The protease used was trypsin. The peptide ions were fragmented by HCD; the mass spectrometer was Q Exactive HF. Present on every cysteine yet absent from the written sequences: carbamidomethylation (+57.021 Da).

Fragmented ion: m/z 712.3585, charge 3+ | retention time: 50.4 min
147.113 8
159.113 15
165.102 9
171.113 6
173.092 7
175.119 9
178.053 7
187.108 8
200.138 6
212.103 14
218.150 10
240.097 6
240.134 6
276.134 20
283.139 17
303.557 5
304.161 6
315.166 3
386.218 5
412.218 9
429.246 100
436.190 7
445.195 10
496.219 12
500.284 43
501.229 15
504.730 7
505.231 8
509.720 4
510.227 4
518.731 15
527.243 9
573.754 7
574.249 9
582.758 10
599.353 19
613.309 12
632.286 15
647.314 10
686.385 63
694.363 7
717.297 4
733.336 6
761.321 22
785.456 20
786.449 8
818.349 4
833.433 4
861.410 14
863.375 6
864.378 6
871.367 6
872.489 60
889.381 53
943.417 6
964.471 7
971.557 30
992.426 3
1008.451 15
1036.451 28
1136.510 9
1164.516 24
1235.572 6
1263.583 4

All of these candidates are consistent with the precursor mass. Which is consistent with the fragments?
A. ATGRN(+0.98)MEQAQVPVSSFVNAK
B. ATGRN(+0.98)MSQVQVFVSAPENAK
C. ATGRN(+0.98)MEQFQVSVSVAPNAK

Candidate C: ATGRN(+0.98)MEQFQVSVSVAPNAK. The b and y ion matches total 8 for A, 6 for B and 20 for C.

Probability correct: 95%
Ions assigned: 429.246 -> y4; 686.385 -> y7; 872.489 -> y9; 889.381 -> b8; 500.284 -> y5; 971.557 -> y10; 1036.451 -> b9; 1164.516 -> b10; 761.321 -> b7; 785.456 -> y8; 276.134 -> internal QF; 599.353 -> y6; 283.139 -> internal APN; 518.731 -> b9(2+); 159.113 -> internal VS-CO; 632.286 -> b6; 212.103 -> b3-H2O; 445.195 -> b8(2+); 582.758 -> b10(2+); 218.150 -> y2; 412.218 -> y4-NH3; 1136.510 -> a10; 574.249 -> b10-NH3(2+); 187.108 -> internal VS; 147.113 -> y1; 173.092 -> b2; 436.190 -> b8-H2O(2+); 573.754 -> b10-H2O(2+); 733.336 -> a7; 871.367 -> b8-H2O; 171.113 -> internal VA; 200.138 -> y2-H2O; 386.218 -> b4; 510.227 -> b9-H2O(2+) iso1; 509.720 -> b9-H2O(2+); 1263.583 -> b11; 315.166 -> y3-NH3